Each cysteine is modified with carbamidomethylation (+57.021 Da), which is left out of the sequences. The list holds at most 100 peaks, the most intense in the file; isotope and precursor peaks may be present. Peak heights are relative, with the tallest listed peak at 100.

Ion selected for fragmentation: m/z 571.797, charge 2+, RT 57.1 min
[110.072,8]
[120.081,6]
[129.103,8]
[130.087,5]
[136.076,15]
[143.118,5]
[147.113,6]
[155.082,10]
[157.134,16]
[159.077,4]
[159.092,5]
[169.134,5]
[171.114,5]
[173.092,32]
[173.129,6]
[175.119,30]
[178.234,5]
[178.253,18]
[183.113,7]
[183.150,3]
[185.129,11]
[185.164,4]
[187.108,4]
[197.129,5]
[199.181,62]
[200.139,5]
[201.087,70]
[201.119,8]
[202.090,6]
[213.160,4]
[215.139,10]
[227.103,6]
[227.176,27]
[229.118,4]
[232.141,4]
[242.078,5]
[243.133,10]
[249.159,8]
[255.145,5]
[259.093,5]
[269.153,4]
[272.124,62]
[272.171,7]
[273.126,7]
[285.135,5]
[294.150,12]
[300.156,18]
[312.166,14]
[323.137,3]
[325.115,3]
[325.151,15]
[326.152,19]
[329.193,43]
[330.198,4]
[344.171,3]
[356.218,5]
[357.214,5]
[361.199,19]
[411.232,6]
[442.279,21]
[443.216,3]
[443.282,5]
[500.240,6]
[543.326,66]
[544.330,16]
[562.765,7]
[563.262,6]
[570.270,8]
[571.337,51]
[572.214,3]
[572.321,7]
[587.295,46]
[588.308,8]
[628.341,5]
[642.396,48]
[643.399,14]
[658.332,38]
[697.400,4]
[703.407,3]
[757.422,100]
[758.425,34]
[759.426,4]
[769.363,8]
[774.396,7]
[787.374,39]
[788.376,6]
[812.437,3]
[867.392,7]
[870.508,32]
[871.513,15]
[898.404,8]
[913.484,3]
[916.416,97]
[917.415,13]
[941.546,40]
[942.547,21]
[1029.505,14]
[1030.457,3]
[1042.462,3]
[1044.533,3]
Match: LLEEAPEWR [0.99]
Explained intensity: 28%; Residues whose order the peaks leave open: P6-E7
Assigned peaks: 159.092 is imm W, 175.119 is y1, 199.181 is a2, 227.176 is b2, 294.150 is y4^2, 344.171 is y2-NH3, 356.218 is b3, 361.199 is y2, 443.216 is int LEEA, 587.295 is y4, 658.332 is y5, 769.363 is y6-H2O, 787.374 is y6, 788.376 is y6 13C, 898.404 is y7-H2O, 916.416 is y7, 917.415 is y7 13C, 1029.505 is y8

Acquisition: The sample under study is from Moorella thermoacetica ATCC 39073. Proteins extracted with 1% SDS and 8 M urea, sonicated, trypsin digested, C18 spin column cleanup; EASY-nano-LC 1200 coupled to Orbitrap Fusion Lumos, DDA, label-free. Sample details: strain: ATCC 39073. The sample was digested using trypsin. Mass spectrometer: Orbitrap Fusion Lumos. Fragmentation method: HCD.